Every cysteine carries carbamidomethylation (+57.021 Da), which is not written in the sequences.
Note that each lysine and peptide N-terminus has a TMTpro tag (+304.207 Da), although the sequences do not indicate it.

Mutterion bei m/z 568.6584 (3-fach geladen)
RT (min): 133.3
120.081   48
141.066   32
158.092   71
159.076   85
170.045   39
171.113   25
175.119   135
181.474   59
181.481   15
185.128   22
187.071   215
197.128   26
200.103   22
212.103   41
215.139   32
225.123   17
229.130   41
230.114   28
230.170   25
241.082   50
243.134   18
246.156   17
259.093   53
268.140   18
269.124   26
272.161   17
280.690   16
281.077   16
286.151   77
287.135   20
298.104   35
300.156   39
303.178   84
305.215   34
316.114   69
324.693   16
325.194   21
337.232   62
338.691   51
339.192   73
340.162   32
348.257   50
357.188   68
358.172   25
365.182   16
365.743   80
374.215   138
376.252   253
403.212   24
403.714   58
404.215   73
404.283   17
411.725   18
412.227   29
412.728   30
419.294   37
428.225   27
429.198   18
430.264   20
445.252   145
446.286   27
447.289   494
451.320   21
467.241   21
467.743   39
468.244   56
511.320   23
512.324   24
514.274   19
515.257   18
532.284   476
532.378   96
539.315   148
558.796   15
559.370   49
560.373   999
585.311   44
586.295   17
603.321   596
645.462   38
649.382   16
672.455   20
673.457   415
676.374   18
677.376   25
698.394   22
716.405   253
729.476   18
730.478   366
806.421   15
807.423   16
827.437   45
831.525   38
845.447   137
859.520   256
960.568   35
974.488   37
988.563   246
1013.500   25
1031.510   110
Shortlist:
- AALLGEELASAAGAR [very high, 99%]
Calculated monoisotopic mass: 1702.9538 Da | Bonds covered: 14 of 14 | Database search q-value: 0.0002 | Observed mass: 1702.953 Da | Stretches of unproven order: none
Interpreted peaks:
- internal AS-H2O, 141.066
- y1-NH3, 158.092
- internal AS, 159.076
- internal LG, 171.113
- y1, 175.119
- internal AL, 185.128
- internal GE, 187.071
- internal AAG, 200.103
- internal ASA-H2O, 212.103
- internal EL-CO, 215.139
- internal EL-H2O, 225.123
- y2-NH3, 229.130
- internal ASA, 230.114
- internal EE-H2O, 241.082
- internal EL, 243.134
- y2, 246.156
- internal EE, 259.093
- internal LAS, 272.161
- y3-NH3, 286.151
- internal SAAG, 287.135
- internal GEE-H2O, 298.104
- internal LGE, 300.156
- y3, 303.178
- intact tag, 305.215
- internal GEE, 316.114
- a1, 348.257
- y4-NH3, 357.188
- y4, 374.215
- b1, 376.252
- a2, 419.294
- y5-NH3, 428.225
- internal LGEE, 429.198
- y5, 445.252
- b2, 447.289
- y6-H2O, 514.274
- y6-NH3, 515.257
- y6, 532.284
- a3, 532.378
- b3, 560.373
- y7-H2O, 585.311
- y7-NH3, 586.295
- y7, 603.321
- a4, 645.462
- b4, 673.457
- y8-H2O, 698.394
- y8, 716.405
- b5, 730.478
- y9-H2O, 827.437
- a6, 831.525
- y9, 845.447
- b6, 859.520
- a7, 960.568
- y10, 974.488
- b7, 988.563
- y11-H2O, 1013.500
- y11, 1031.510

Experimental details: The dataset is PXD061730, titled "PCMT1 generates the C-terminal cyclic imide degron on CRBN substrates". Organisms in this study: Homo sapiens and Mus musculus. Sample conditions: run type: fraction series; material: hippocampus; tmt channels: wild type and Crbn knockout mice (4 each); fraction: 10. The peptides result from digestion with trypsin. How were the spectra acquired? On Orbitrap Eclipse, using HCD.